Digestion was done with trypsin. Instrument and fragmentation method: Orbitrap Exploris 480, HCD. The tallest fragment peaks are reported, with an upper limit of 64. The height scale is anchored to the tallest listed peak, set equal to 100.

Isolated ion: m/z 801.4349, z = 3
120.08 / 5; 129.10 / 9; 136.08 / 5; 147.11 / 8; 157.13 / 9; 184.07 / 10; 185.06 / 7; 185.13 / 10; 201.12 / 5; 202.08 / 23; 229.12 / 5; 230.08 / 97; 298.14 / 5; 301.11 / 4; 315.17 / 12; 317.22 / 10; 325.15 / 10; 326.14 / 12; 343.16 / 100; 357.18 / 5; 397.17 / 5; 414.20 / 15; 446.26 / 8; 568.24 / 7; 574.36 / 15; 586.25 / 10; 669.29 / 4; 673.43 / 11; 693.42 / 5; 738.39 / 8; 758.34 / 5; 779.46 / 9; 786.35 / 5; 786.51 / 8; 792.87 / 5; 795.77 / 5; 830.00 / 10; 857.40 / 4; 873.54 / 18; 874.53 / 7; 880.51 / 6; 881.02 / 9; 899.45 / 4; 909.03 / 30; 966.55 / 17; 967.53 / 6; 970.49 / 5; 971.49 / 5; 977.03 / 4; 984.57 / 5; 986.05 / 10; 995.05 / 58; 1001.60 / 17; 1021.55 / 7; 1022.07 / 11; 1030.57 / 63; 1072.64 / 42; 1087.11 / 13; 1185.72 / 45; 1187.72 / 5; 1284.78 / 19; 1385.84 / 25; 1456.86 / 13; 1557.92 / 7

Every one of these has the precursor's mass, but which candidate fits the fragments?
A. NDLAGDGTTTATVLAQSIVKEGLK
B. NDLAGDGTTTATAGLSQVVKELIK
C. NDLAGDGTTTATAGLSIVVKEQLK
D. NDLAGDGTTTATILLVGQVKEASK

Answer: A

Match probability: 99%
Explained peaks: 129.10 y1-H2O+ | 147.11 y1+ | 157.13 LA-CO internal | 185.13 LA internal | 201.12 TV internal | 202.08 a2+ | 229.12 DL internal | 230.08 b2+ | 301.11 AGDG internal | 315.17 a3+ | 317.22 y3+ | 325.15 b3-H2O+ | 326.14 b3-NH3+ | 343.16 b3+ | 357.18 DLAG internal | 397.17 b4-NH3+ | 414.20 b4+ | 446.26 y4+ | 568.24 b6-H2O+ | 574.36 y5+ | 586.25 b6+ | 673.43 y6+ | 693.42 y13++ | 779.46 y15++ | 786.51 y7+ | 830.00 y16++ | 873.54 y8+ | 880.51 y17++ | 881.02 y17++ iso1 | 909.03 y18++ | 966.55 y19++ | 984.57 y9-NH3+ | 986.05 y20-H2O++ | 995.05 y20++ | 1001.60 y9+ | 1021.55 y21-H2O++ | 1022.07 y21-NH3++ | 1030.57 y21++ | 1072.64 y10+ | 1087.11 y22++ | 1185.72 y11+ | 1284.78 y12+ | 1385.84 y13+ | 1456.86 y14+ | 1557.92 y15+